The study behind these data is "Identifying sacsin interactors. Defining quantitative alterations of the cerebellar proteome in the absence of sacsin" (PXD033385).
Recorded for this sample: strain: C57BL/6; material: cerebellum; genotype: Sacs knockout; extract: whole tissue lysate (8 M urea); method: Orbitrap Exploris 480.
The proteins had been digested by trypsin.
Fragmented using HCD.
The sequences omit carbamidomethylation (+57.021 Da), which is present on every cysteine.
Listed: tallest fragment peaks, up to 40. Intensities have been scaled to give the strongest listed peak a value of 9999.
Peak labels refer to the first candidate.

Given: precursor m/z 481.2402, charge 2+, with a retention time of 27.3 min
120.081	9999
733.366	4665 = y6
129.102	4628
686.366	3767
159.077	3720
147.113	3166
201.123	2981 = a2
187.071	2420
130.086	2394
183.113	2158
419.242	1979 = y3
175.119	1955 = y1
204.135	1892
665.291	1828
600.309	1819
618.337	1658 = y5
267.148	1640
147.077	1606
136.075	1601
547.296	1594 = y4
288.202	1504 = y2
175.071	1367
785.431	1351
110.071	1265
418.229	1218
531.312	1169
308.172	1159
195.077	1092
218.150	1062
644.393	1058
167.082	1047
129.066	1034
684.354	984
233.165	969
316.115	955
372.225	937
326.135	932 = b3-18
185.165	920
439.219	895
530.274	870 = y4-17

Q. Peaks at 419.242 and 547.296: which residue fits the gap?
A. The separation is 128.054, consistent with glutamine (Q) at residue mass 128.059.

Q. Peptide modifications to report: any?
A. Nope.

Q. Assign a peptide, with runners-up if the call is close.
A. EVDAQMLR (99%)

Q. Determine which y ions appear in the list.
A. y1, y2, y3, y4, y5 and y6.